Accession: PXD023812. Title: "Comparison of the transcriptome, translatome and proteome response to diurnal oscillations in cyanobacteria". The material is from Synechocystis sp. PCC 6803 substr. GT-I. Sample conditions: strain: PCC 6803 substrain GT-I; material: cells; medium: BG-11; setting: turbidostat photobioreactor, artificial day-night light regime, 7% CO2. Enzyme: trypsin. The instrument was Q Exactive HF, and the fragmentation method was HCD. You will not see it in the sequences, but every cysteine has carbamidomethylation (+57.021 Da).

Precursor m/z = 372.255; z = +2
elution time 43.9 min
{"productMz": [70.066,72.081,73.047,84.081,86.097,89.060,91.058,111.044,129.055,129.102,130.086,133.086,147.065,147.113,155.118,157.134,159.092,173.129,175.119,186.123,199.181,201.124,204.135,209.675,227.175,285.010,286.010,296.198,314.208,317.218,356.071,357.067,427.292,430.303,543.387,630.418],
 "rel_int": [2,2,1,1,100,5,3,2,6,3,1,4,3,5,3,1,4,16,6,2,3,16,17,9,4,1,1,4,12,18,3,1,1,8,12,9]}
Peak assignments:
mz,ion
84.081,K-17 immonium
86.097,L/I immonium
129.102,y1-18
130.086,y1-17
147.113,y1
173.129,a2
186.123,y2-18
199.181,internal LL-28
201.124,b2
204.135,y2
227.175,internal LL
296.198,b3-18
314.208,b3
317.218,y3
427.292,b4
430.303,y4
543.387,y5
630.418,y6
Hits:
1) LSLLLGK (confident, 99%)
Matched intensity: 80% | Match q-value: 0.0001 | Measured neutral mass: 742.495 Da | Stretches of unproven order: none